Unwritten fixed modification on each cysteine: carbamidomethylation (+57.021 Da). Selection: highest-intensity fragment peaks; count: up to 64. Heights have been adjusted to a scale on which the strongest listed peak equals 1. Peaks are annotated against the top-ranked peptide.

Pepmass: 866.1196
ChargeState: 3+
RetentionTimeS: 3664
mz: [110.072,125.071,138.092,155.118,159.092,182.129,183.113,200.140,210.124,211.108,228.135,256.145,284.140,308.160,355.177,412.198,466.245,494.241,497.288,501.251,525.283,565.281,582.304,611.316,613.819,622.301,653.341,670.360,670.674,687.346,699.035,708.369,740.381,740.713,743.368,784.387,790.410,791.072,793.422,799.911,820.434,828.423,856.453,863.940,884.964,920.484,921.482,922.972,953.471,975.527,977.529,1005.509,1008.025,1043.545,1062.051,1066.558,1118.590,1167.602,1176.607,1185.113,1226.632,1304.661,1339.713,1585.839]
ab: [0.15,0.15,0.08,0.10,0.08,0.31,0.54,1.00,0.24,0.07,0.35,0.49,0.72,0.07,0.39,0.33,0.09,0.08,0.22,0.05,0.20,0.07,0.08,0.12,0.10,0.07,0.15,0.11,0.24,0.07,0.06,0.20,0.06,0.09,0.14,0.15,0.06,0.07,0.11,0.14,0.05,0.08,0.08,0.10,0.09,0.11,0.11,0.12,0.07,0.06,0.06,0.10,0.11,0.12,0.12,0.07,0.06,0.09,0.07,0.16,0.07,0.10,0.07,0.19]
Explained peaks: imm H = 110.072, imm W = 159.092, a_2 = 200.140, b_2-H2O = 210.124, b_2-NH3 = 211.108, b_2 = 228.135, b_3-NH3 = 308.160, int(PWA) = 355.177, int(PWAG) = 412.198, int(HTLN) = 466.245, b_4-NH3 = 494.241, int(PWAGI) = 525.283, b_5-NH3 = 565.281, b_5 = 582.304, y_5 = 611.316, b_6-NH3 = 622.301, y_22+++ = 790.410, y_14++ = 793.422, y_17++ = 922.972, y_8 = 953.471, y_19++ = 1008.025, y_20++ = 1043.545, b_20++ = 1062.051, y_9 = 1066.558, y_10 = 1167.602, y_22-NH3++ = 1176.607, y_22++ = 1185.113, y_11 = 1304.661, y_14 = 1585.839
Call: QVPWAGIGAMPALHTLNLDHNLID
Confidence in the match: high
Calculated monoisotopic mass: 2595.3268 Da
Precursor error: +3.9 ppm
Matched intensity: 48%
Backbone bonds with an ion: 11 of 23
From protein: Leucine-rich repeat and fibronectin type-III domain-containing protein 4 (LRFN4, Q6PJG9)
Protein positions: 159-182
Organism: Homo sapiens
Order taken from the database: Q1-V2, P3-W4, G6-I7, G8-M10, P11-L13, N17-D19, N21-D24

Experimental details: Organism(s): Homo sapiens. Fragmented by HCD.